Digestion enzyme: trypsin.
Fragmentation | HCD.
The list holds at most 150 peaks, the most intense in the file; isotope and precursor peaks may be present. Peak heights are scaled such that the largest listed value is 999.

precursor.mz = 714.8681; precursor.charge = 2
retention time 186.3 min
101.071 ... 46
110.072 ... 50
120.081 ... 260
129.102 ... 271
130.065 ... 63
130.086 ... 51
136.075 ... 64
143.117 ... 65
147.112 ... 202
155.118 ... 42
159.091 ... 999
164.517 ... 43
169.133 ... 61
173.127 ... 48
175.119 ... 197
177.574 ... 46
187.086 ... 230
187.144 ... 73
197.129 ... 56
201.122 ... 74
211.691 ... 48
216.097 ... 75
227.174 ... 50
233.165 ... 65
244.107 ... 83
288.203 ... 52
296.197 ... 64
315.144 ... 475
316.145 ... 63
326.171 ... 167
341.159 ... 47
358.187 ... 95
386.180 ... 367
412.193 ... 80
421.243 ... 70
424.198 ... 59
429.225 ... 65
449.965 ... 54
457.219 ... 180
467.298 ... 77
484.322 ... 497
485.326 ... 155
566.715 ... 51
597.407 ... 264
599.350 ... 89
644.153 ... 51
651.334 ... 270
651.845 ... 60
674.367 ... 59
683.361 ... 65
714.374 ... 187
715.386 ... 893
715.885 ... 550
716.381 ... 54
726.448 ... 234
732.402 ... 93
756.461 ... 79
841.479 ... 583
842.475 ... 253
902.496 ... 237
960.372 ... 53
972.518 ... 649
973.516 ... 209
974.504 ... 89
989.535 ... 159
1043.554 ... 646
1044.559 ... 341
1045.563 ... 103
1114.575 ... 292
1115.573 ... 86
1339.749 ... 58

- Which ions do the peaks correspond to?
  101.071 (a2), 159.091 (W immonium), 169.133 (PV-CO internal), 175.119 (y1), 197.129 (PV internal), 244.107 (GW internal), 288.203 (y2), 315.144 (b3), 316.145 (b3 M+1), 358.187 (a4), 386.180 (b4), 421.243 (y7(2+)), 429.225 (a5), 457.219 (b5), 467.298 (y4-NH3), 484.322 (y4), 485.326 (y4 M+1), 597.407 (y5), 726.448 (y6), 841.479 (y7), 972.518 (y8), 973.516 (y8 M+1), 1043.554 (y9), 1044.559 (y9 M+1), 1045.563 (y9 M+2)

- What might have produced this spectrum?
  AGWAAMDEIPVLR 0.99

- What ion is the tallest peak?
  The ion W immonium accounts for m/z 159.091: the immonium ion of tryptophan.

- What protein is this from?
  Protein Jumonji (JARID2, Q92833), residues 549 to 561.